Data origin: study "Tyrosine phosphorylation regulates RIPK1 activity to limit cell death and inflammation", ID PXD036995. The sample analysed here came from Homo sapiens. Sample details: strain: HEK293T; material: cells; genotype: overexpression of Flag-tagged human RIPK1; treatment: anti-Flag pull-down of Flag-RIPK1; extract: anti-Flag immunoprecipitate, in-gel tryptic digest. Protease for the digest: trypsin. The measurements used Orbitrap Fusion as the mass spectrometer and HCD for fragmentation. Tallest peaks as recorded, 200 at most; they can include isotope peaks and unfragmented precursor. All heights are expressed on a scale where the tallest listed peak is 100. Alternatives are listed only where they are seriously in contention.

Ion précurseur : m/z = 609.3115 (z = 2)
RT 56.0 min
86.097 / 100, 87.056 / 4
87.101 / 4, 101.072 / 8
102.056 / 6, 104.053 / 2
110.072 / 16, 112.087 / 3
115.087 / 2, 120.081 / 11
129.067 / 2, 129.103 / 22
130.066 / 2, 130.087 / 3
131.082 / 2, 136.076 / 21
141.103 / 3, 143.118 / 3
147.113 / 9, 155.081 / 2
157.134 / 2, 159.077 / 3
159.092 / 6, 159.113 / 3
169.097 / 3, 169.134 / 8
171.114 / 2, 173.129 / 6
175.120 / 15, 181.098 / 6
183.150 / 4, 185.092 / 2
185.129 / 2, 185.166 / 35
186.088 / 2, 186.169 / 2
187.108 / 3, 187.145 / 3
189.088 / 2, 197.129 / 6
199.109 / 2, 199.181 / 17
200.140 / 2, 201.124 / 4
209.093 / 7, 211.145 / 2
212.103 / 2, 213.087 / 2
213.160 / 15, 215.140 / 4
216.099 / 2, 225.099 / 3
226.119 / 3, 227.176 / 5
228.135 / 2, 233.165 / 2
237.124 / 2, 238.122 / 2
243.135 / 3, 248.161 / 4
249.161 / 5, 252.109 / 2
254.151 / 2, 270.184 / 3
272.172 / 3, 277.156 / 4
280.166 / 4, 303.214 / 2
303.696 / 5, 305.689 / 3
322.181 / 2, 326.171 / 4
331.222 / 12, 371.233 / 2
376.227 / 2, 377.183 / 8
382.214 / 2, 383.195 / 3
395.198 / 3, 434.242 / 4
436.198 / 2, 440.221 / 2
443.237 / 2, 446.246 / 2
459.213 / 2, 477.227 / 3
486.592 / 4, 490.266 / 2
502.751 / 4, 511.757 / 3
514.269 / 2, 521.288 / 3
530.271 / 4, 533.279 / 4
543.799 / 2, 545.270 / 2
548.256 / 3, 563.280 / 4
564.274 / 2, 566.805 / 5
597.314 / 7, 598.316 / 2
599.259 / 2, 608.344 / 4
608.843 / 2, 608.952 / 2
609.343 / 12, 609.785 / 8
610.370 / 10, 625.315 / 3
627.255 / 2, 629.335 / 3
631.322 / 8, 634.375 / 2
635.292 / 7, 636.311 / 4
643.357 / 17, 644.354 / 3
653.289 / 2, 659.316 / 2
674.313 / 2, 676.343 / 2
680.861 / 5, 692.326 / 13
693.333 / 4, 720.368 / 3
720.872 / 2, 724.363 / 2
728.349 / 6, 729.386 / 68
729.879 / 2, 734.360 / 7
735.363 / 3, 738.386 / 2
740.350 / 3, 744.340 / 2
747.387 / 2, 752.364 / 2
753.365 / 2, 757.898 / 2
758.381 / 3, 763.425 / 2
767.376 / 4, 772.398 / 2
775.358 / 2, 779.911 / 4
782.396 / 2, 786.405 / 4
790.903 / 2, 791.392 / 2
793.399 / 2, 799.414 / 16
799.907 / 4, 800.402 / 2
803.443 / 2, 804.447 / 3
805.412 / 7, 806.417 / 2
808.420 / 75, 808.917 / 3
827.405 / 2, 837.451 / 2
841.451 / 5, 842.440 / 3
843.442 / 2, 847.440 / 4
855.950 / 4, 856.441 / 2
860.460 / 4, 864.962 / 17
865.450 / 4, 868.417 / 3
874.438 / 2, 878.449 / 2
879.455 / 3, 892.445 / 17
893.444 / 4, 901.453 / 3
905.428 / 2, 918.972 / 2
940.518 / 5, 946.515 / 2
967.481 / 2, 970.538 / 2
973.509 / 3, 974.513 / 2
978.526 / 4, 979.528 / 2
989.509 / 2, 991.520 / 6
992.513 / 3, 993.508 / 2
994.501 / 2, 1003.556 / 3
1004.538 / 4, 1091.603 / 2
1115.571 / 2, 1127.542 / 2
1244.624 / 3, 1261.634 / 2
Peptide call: EPVSLEEWTK [very high, 99%]
Modifications: none | Molecular formula: C55H84N12O19 | Share of listed intensity explained: 23% | Bond coverage: 8 of 9 | Protein: TBC1 domain family member 15 (TBC1D15, Q8TC07) | Protein's organism: Homo sapiens
Assignments: 147.113 y1, 248.161 y2, 434.242 y3, 563.280 y4, 692.326 y5, 805.412 y6, 892.445 y7, 991.520 y8, 326.171 b3, 129.103 y1-H2O, 130.087 y1-NH3, 545.270 y4-H2O, 674.313 y5-H2O, 874.438 y7-H2O, 973.509 y8-H2O, 209.093 b2-H2O, 395.198 b4-H2O, 102.056 a1, 199.109 a2, 459.213 int(SLEE), 86.097 immonium L/I, 159.092 immonium W, 87.101 immonium L/I 13C, 693.333 y5 13C, 806.417 y6 13C, 893.444 y7 13C, 974.513 y8-H2O 13C
Probably co-isolated: VLGTPVETIELTEDRR (3+), giving 175.120 y1, 213.160 b2, 270.184 b3, 331.222 y2, 371.233 b4, 446.246 y3, 676.343 y5, 1261.634 y10